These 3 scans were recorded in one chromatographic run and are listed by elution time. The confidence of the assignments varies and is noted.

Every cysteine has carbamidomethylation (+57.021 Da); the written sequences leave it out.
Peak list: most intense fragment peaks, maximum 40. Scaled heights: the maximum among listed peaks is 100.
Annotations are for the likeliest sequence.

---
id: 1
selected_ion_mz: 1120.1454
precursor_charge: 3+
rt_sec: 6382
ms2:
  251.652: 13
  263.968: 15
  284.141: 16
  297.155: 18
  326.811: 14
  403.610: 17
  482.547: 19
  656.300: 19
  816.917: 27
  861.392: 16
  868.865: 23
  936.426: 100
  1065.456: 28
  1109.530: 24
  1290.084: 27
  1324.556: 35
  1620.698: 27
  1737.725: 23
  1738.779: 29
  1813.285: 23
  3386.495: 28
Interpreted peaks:
  936.426 y7
  1065.456 y8
  1737.725 y13
  1290.084 y20++
  1324.556 b11
  1620.698 b14
  861.392 y6-H2O
  284.141 int. PW
  297.155 int. PQA
Putative peptide: FDSDAENPRYEPQAPWMEQ[Deamidated]EGPEYWER with an M+1 precursor [50%] / FDSDAENPRYEPQAPWMEQEGPEYWER with an M+2 precursor [5%]
Observed mass: 3357.414 Da (M+1 peak)

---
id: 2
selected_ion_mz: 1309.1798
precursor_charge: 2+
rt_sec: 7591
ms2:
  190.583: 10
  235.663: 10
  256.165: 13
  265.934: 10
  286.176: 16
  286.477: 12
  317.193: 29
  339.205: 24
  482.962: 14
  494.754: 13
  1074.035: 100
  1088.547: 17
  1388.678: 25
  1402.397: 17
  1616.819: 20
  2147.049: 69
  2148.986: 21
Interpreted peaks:
  317.193 y3
  1088.547 y10
  1388.678 y13
  1616.819 y15
  2147.049 y21
  1074.035 y21++
  256.165 b3
  286.176 int. ALT
Putative peptide: LAALTPGFTGADISNVCNEAALIAAR with an M+1 precursor [60%]
Observed mass: 2616.345 Da (M+1 peak)

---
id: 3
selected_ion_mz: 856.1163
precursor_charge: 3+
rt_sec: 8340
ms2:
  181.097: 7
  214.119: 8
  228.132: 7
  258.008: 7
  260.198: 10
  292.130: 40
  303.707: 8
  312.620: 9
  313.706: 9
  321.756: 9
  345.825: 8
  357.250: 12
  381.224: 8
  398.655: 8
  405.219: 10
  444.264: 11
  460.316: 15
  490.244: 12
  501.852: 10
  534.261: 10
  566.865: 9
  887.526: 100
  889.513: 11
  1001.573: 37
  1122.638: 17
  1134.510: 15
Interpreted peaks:
  260.198 y2
  460.316 y4
  887.526 y9
  444.264 y9++
  1001.573 y10
  292.130 b2
  405.219 b3
  534.261 b4
Putative peptide: YQIEAGNELDLFGLNPSSGVLSLK with an M+2 precursor [70%] / YQIEAGN[Deamidated]ELDLFGLNPSSGVLSLK with an M+1 precursor [15%]
Taxon: Mus musculus
Observed mass: 2565.327 Da (M+2 peak)

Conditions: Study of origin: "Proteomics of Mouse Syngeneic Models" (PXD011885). The sample was obtained from Mus musculus. Conditions of this sample: strain: EMT6; tumor type: breast cancer; extract: membrane-enriched fraction. Proteins were subjected to digestion with trypsin. Mass spectrometer: Q Exactive. Fragmentation method: HCD.